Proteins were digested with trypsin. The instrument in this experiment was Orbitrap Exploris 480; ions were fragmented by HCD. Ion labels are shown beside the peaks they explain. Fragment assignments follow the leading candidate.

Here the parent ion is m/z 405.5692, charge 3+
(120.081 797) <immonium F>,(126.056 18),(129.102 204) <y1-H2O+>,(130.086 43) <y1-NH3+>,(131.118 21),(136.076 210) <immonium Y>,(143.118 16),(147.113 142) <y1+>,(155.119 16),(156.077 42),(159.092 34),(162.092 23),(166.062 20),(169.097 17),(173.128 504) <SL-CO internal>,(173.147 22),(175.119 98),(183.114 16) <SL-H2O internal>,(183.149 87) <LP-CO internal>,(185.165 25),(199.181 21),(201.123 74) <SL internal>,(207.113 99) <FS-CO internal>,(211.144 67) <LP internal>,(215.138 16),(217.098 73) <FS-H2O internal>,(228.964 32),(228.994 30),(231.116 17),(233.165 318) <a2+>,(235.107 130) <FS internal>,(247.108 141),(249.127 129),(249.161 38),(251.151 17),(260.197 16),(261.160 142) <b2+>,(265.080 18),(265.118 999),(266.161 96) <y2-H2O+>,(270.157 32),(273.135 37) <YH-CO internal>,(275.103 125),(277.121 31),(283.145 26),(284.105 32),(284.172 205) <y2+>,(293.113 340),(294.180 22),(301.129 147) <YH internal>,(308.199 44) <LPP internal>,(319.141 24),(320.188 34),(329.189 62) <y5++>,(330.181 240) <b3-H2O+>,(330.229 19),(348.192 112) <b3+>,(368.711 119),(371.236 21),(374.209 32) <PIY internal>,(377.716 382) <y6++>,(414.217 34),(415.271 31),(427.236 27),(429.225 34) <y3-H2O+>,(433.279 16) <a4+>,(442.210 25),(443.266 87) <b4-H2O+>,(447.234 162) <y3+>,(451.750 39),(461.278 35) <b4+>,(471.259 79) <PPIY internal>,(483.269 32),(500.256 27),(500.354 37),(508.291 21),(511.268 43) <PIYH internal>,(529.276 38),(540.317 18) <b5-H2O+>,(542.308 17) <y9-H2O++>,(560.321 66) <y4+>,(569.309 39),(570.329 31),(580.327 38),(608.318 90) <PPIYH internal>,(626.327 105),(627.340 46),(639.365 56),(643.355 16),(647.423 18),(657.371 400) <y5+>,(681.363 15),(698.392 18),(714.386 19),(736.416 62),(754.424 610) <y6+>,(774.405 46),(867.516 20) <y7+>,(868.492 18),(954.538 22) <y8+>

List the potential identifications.
1. IFSLPPIYHK | near certain, 99%

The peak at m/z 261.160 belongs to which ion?
m/z 261.160 corresponds to b2+, i.e. the first 2 residues (IF), charge 1+.

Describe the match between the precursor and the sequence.
Calculation gives m/z 405.5693, hence an error of -0.1 ppm.

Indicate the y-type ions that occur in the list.
y1, y2, y3, y4, y5, y6, y7 and y8.

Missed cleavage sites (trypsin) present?
No.